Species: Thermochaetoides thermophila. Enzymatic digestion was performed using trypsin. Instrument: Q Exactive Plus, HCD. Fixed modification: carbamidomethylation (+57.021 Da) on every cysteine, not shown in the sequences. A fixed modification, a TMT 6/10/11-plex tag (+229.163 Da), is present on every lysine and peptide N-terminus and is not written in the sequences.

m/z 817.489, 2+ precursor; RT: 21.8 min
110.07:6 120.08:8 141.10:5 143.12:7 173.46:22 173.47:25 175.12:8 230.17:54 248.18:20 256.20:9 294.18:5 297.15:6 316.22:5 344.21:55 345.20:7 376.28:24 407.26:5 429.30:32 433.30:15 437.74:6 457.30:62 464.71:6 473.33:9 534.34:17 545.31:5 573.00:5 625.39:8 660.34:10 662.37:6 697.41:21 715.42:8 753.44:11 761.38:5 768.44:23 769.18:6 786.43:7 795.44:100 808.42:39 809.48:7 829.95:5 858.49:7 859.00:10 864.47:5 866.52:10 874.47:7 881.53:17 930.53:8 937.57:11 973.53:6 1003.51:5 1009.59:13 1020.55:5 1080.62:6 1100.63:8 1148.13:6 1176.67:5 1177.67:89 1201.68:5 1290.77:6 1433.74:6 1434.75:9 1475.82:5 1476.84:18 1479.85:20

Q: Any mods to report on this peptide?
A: None to report.

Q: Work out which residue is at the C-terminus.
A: Lysine [K].

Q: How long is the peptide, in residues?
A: 11 residues long.

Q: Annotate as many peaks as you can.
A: y1 at 376.28, y2 at 433.30, y3 at 534.34, y4 at 697.41, y5 at 768.44, y6 at 881.53, y7 at 1009.59, y8 at 1080.62, y9 at 1177.67, y10 at 1290.77, b1 at 344.21, b2 at 457.30, b4 at 625.39, b5 at 753.44, b6 at 866.52, b7 at 937.57, b8 at 1100.63, b9 at 1201.68, a1 at 316.22, a2 at 429.30, internal PAQ at 297.15, whole tag at 230.17

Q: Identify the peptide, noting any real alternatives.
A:
- NIPAQLAYTGK (very high, 99%)